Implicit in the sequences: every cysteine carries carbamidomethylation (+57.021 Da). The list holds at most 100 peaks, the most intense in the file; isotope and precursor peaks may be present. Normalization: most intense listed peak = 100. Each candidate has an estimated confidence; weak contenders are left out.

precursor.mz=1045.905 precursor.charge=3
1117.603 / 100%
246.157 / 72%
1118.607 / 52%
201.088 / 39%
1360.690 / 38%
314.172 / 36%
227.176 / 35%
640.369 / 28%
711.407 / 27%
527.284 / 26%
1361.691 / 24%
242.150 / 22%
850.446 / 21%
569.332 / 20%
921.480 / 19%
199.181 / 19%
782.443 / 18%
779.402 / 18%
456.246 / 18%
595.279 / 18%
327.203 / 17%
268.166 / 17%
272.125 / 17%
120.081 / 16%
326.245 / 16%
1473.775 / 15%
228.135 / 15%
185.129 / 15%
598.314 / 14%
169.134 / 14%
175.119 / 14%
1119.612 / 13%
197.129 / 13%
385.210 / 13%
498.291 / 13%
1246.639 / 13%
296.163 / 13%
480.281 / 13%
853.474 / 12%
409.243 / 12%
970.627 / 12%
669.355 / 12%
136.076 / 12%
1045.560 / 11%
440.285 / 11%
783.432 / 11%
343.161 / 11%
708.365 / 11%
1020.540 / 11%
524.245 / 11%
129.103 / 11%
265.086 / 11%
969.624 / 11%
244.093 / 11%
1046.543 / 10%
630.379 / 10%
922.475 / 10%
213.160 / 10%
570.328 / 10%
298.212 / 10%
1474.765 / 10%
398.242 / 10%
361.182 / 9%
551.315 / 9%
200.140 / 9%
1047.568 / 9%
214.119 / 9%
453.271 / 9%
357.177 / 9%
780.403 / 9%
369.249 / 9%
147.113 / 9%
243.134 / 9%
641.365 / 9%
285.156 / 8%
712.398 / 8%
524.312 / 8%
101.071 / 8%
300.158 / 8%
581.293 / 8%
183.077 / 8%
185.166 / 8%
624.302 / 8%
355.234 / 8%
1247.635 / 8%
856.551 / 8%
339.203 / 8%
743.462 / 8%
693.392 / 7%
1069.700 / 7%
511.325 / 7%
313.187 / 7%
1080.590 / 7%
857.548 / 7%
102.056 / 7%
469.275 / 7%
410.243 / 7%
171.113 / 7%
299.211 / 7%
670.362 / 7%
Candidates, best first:
- EALLAAAAAANLEVLQLINEPVAAALAYDAR [99%]
PTMs: none; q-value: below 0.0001; Species: Neurospora crassa; Neutral mass: 3134.693 Da; Residues whose order the peaks leave open: E1-A2, L4-A5, N11-L12, E13-L17
Annotation:
175.12 → y1
246.16 → y2
361.18 → y3
524.25 → y4
595.28 → y5
708.37 → y6
779.40 → y7
850.45 → y8
921.48 → y9
1020.54 → y10
1117.60 → y11
1246.64 → y12
1360.69 → y13
1473.78 → y14
201.09 → b2
314.17 → b3
498.29 → b5
569.33 → b6
640.37 → b7
711.41 → b8
782.44 → b9
853.47 → b10
1080.59 → b12
183.08 → b2-H2O
296.16 → b3-H2O
409.24 → b4-H2O
480.28 → b5-H2O
551.32 → b6-H2O
693.39 → b8-H2O
102.06 → a1
169.13 → int. PV-CO
171.11 → int. VA
185.13 → int. AL
185.17 → int. VL-CO
197.13 → int. PV
199.18 → int. LL-CO
200.14 → int. NL-CO
213.16 → int. VL
214.12 → int. AAA
227.18 → int. LL
228.14 → int. NL
242.15 → int. LQ
243.13 → int. LE
244.09 → int. NE
268.17 → int. PVA
285.16 → int. AAAA
298.21 → int. ALL
313.19 → int. VAAA
327.20 → int. LAAA
339.20 → int. PVAA
355.23 → int. LQL
357.18 → int. NLE
369.25 → int. ALLA
410.24 → int. PVAAA
456.25 → int. NLEV
469.28 → int. QLIN
101.07 → Q immonium
136.08 → Y immonium
780.40 → y7+i
922.48 → y9+i
1118.61 → y11+i
1119.61 → y11+2i
1247.64 → y12+i
1361.69 → y13+i

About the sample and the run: The sample derives from Neurospora crassa. Sample conditions: strain: FGSC 2489; genotype: wild type; medium: Vogel's salts, pre-grown on 2% sucrose; treatment: cellobiose; dose: 0.5%; time: 2 minute. Proteolytic enzyme: trypsin. The instrument in this experiment was Q Exactive.